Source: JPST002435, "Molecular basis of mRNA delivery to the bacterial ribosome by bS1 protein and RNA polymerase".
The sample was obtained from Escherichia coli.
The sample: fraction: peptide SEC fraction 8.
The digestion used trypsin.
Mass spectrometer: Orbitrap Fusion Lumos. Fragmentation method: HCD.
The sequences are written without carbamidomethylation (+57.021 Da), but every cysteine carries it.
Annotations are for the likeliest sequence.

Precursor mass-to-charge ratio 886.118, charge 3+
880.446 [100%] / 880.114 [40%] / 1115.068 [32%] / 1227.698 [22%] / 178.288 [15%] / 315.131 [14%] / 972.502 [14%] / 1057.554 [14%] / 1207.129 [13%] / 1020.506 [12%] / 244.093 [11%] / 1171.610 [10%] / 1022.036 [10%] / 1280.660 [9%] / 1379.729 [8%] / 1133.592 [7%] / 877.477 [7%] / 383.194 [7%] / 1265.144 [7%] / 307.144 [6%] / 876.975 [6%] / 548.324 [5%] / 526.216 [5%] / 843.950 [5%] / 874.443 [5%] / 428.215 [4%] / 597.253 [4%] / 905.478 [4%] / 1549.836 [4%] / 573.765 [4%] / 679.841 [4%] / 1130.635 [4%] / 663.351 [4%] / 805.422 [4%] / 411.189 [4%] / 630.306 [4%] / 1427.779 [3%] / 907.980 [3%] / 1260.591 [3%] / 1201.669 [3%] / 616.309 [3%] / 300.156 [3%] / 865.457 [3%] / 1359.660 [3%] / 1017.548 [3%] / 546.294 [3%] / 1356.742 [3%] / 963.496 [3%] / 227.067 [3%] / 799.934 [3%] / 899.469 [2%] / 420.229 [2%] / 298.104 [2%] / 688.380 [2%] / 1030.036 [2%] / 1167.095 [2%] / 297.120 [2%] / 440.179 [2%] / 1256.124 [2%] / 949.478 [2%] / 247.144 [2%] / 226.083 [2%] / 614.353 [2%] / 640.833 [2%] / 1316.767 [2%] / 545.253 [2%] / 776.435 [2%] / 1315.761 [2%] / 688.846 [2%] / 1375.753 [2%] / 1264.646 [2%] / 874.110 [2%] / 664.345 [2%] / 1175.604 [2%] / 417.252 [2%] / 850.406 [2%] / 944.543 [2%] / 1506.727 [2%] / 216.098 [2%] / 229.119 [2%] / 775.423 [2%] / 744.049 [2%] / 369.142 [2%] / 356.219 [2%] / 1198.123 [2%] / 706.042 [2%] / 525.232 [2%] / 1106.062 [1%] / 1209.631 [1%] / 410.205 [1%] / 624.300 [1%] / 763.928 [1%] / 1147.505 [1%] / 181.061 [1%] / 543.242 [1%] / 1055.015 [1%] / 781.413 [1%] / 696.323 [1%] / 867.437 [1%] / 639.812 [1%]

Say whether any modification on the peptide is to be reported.
No, none to report.

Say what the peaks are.
y2 307.144
y3 420.229
y4 548.324
y5 663.351
y6 776.435
y7 905.478
y8 1020.506
y9 1133.592
y10 1280.660
y10^2+ 640.833
y11 1379.729
y13 1549.836
y13^2+ 775.423
y14^2+ 843.950
y15^2+ 907.980
y16^2+ 972.502
y17^2+ 1022.036
y18^2+ 1057.554
y19^2+ 1115.068
y20^2+ 1171.610
y20^3+ 781.413
y21^2+ 1207.129
y22^2+ 1264.646
b2 244.093
b3 315.131
b4 428.215
b5 543.242
b13^2+ 688.846
b19^2+ 1055.015
b21^2+ 1175.604
y15-NH3^2+ 899.469
y16-H2O^2+ 963.496
y19-H2O^2+ 1106.062
y21-H2O^2+ 1198.123
y22-NH3^2+ 1256.124
b2-H2O 226.083
b2-NH3 227.067
b3-H2O 297.120
b3-NH3 298.104
b4-H2O 410.205
b4-NH3 411.189
b5-H2O 525.232
b5-NH3 526.216
b6-NH3 597.253
b7-NH3 696.323
b10-H2O^2+ 545.253
b11-NH3 1147.505
b11-H2O^2+ 573.765
b12-NH3 1260.591
b12-H2O^2+ 630.306
b13-NH3 1359.660
b13-H2O^2+ 679.841
b14-NH3 1506.727
b16-H2O^2+ 867.437
b21-NH3^2+ 1167.095
a2 216.098
prec-H2O^3+ 880.114
prec-NH3^3+ 880.446
internal-ID 229.119
internal-VF 247.144
internal-DAI 300.156
internal-GIVF 417.252

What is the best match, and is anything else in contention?
QDAIDAVEQHGIVFIDEIDKICK (0.99)